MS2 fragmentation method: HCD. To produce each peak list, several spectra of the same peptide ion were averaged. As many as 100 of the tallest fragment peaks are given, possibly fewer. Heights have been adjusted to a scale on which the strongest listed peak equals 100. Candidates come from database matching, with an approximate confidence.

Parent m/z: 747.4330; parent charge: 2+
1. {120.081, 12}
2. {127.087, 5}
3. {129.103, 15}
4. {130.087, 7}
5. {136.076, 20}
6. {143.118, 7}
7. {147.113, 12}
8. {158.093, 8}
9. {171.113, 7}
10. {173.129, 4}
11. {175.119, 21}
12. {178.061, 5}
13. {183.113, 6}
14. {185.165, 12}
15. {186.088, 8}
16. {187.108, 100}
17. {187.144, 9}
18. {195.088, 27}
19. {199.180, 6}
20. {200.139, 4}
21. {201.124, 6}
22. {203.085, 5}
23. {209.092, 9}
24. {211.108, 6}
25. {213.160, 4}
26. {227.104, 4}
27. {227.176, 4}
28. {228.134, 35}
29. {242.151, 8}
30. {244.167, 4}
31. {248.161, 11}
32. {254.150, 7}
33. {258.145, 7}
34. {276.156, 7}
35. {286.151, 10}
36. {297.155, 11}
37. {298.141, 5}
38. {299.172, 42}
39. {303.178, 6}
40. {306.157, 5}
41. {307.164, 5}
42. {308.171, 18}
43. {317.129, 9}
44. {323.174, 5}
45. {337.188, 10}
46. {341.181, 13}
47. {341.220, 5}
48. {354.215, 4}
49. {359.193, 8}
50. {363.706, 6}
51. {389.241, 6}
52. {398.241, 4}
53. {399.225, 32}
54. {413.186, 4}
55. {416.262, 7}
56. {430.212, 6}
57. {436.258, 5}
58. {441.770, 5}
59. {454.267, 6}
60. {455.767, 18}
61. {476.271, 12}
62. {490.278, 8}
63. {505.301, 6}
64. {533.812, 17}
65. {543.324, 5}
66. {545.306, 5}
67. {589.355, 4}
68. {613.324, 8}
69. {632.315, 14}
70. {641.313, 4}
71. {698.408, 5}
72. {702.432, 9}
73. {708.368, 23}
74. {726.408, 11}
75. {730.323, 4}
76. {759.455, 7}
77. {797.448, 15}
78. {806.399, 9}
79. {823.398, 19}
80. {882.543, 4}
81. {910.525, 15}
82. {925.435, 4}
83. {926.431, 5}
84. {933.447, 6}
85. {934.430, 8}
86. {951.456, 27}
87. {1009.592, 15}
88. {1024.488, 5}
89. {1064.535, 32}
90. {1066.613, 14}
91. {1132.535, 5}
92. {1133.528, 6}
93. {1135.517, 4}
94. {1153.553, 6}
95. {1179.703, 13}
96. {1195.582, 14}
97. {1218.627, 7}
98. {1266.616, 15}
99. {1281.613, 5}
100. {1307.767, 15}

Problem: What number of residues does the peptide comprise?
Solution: It has 15 residues.

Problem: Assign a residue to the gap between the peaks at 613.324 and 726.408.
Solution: The difference is 113.084, which corresponds to leucine or isoleucine (L/I), residue mass 113.084.

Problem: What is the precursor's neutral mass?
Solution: Result 1492.851 Da; calc: (m/z − 1.00728) × 2.

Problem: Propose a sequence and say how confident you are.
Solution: GHLPAHIALVGLQPA
Match probability: 0.99

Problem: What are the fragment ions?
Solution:
y2+ 187.11
GLQ internal 299.17
b8++ 399.23
b2+ 195.09
b9++ 455.77
b3+ 308.17
b11++ 533.81
b10+ 1009.59
b9+ 910.53
b8+ 797.45
b13+ 1307.77
b11+ 1066.61
b12+ 1179.70
b7+ 726.41
y3-H2O+ 297.16
b6+ 613.32
PAHIA internal 490.28
b7++ 363.71
b10++ 505.30
ALVG internal 341.22
PAH internal 306.16
a7+ 698.41
y3-NH3+ 298.14
VGLQ internal 398.24
a9+ 882.54

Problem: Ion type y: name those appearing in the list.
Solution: y2.

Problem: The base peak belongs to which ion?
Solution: m/z 187.108 represents y2+, namely the last 2 residues (PA), charge 1+.

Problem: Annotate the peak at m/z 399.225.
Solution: It is b8++ at m/z 399.225: the first 8 residues (GHLPAHIA), charge 2+.

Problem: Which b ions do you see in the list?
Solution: b2, b3, b6, b7, b8, b9, b10, b11, b12 and b13.